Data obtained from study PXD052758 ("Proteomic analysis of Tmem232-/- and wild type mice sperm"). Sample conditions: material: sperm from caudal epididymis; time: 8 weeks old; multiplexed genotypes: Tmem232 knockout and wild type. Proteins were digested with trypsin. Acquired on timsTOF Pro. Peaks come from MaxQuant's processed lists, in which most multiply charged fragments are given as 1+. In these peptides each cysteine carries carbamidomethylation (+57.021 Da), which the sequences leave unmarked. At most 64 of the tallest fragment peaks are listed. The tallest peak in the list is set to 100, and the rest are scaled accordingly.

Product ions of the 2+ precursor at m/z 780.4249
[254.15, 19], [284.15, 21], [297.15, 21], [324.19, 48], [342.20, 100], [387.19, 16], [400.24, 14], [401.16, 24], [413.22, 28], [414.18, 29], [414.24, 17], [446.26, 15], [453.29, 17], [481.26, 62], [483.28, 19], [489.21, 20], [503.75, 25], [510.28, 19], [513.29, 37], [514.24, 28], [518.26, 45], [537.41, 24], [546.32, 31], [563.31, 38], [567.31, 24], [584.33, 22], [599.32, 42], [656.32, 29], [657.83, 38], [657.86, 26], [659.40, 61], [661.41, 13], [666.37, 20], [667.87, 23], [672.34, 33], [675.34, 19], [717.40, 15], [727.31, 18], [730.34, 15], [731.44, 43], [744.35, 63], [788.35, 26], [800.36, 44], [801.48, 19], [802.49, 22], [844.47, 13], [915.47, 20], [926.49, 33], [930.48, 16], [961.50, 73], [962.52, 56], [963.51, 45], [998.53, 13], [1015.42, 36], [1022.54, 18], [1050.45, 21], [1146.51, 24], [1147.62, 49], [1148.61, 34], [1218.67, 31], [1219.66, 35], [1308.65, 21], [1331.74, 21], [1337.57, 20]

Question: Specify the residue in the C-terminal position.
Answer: K, lysine.

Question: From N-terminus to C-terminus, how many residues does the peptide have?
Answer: The peptide has 15 residues.

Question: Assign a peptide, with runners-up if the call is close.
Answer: EVLASVCAAITNIAK (prob. 0.99)

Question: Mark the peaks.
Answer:
y5	546.32
y6	659.40
y8	801.48
y9	961.50
y9^2	481.26
y11	1147.62
y12	1218.67
y13	1331.74
y13^2	666.37
y13-NH3^2	657.86
b3-H2O	324.19

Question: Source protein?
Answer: Outer dynein arm-docking complex subunit 2 (Odad2, B2RY50), residues 889 to 903.

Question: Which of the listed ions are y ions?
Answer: y5, y6, y8, y9, y11, y12 and y13.

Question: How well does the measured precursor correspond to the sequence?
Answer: Calculated m/z: 780.4267; error: -2.3 ppm.